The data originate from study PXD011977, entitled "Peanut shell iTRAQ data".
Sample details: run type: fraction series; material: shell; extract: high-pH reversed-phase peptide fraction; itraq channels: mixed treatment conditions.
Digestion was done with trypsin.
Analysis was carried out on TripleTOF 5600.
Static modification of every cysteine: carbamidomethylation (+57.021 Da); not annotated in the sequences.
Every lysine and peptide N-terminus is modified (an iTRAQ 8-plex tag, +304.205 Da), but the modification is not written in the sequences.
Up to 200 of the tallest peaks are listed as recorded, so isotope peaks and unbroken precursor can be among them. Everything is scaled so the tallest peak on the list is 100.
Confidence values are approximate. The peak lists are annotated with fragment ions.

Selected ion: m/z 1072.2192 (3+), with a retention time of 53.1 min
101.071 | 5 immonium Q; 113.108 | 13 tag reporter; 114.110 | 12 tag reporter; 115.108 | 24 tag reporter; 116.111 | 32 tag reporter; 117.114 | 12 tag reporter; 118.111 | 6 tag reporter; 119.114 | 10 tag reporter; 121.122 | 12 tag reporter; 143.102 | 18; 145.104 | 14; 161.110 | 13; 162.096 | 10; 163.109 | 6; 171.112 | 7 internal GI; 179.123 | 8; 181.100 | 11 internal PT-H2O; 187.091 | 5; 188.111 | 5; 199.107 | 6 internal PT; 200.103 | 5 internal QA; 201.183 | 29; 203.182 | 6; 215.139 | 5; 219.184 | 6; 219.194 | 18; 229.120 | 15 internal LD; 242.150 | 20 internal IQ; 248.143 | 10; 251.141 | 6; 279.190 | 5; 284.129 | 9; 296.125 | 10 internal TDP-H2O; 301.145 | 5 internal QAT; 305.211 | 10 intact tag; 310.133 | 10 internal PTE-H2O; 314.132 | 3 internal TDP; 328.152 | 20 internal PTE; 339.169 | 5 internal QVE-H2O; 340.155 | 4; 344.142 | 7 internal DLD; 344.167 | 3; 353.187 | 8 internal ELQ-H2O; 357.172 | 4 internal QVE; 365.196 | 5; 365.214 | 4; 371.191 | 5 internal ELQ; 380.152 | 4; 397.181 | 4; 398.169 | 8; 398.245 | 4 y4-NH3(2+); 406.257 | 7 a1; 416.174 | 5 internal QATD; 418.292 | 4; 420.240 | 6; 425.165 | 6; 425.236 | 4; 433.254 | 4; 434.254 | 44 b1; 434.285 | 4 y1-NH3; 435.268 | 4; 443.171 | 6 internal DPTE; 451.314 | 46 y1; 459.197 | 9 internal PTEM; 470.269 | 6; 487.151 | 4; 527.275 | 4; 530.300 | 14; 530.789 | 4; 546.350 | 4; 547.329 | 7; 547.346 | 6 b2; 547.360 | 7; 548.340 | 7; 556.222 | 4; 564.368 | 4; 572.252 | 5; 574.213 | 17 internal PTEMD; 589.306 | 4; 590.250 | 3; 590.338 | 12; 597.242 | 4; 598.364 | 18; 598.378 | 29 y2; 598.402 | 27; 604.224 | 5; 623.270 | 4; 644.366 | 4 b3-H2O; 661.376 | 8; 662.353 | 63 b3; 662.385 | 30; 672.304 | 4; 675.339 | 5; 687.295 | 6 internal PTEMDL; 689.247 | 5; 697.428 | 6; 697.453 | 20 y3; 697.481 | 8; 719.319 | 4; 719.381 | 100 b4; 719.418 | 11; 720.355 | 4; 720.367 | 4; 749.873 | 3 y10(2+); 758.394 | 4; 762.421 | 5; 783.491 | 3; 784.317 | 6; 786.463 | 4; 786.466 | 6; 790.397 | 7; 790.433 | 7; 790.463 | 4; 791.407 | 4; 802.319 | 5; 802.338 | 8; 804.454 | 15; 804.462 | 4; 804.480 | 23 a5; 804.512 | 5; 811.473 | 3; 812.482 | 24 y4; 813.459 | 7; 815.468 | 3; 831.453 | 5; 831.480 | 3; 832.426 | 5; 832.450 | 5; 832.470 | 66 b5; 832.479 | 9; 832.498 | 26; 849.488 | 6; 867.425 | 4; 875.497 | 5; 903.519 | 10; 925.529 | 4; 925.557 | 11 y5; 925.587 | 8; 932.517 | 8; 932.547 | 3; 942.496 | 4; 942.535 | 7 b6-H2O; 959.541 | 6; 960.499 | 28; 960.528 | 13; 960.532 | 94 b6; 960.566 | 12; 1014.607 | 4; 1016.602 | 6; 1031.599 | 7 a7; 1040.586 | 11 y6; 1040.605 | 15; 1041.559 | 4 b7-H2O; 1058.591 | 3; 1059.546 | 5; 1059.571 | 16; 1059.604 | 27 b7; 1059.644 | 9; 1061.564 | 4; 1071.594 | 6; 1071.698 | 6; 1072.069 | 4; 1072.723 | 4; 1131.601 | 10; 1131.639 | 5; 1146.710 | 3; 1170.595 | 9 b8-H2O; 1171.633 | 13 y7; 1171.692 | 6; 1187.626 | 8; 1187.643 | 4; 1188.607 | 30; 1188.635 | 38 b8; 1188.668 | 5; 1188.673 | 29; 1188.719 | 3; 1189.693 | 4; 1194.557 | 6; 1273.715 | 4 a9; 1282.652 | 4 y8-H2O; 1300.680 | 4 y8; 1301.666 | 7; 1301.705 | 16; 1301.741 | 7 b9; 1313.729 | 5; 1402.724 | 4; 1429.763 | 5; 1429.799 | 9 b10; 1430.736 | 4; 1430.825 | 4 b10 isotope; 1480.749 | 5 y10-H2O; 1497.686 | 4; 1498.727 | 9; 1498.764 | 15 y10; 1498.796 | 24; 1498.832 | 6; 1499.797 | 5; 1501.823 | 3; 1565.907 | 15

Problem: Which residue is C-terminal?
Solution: Lysine, K.

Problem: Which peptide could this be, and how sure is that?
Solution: ELDGIQVELQATDPTEMDLDVFK
Reliability: 99%

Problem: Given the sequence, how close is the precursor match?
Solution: The m/z calculates to 1072.2265, so the error is -6.8 ppm.

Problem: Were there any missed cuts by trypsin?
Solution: Zero missed sites.